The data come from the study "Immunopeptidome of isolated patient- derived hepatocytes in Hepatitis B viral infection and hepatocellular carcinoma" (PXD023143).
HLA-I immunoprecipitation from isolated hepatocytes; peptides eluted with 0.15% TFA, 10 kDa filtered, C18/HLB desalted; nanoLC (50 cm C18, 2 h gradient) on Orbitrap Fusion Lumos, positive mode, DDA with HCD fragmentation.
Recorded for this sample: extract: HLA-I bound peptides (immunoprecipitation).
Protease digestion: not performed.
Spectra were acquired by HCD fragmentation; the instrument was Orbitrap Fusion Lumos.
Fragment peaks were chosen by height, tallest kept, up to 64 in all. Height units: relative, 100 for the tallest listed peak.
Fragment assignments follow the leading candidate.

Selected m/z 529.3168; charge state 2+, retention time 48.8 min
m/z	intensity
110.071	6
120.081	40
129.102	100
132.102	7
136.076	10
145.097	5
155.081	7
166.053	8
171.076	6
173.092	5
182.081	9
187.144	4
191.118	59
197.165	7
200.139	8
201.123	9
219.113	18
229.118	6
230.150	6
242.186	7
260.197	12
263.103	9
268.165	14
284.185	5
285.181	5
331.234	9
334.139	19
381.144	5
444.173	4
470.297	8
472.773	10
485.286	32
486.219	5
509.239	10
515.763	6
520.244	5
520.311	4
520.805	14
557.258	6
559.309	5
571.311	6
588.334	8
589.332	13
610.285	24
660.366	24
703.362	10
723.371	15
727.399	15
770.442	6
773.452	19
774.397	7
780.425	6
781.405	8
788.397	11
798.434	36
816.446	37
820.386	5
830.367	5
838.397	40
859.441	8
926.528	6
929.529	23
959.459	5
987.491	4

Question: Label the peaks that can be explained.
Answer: y1 (132.102), y2 (260.197), y3 (331.234), y5 (588.334), y6 (703.362), y7 (816.446), y8 (929.529), b2 (242.186), b4 (470.297), b6 (727.399), b7 (798.434), b8 (926.528), y5-NH3 (571.311), b7-H2O (780.425), b7-NH3 (781.405), a7 (770.442), p-H2O++ (520.311), p-NH3++ (520.805), internal-DQEA (444.173), internal-LDQE (486.219)

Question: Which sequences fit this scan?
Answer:
1) KLLDQEAKL (99%)
Likely also present: AFDLTKTNM[+15.9949] [z=2] - y1 (166.053), b2 (219.113), b3 (334.139), y3 (381.144), y4 (509.239), y5 (610.285), y6 (723.371), y7 (838.397)